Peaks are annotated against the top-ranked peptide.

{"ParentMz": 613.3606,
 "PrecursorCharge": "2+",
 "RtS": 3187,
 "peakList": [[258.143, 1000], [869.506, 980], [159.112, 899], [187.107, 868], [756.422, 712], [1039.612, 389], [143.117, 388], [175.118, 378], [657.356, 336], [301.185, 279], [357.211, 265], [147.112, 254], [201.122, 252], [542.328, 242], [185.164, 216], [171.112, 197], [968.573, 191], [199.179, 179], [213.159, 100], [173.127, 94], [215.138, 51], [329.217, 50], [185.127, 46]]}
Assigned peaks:
ion	m/z
int(VA-CO)	143.117
y1	147.112
a2	159.112
int(VA)	171.112
int(VL-CO)	185.164
b2	187.107
int(VL)	213.159
b3	258.143
y3	301.185
a4	329.217
b4	357.211
y5	542.328
y6	657.356
y7	756.422
y8	869.506
y9	968.573
y10	1039.612
Shortlist:
1) SVAVLVDLQGPK: 99%
Molecular formula: C55H96N14O17; Calculated mass: 1224.7078 Da; Stretches of unproven order: S1-V2, L8-Q9, G10-P11

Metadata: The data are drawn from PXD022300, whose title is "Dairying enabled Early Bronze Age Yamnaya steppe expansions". Protein cleavage by trypsin. Mass spectrometer: Q Exactive HF.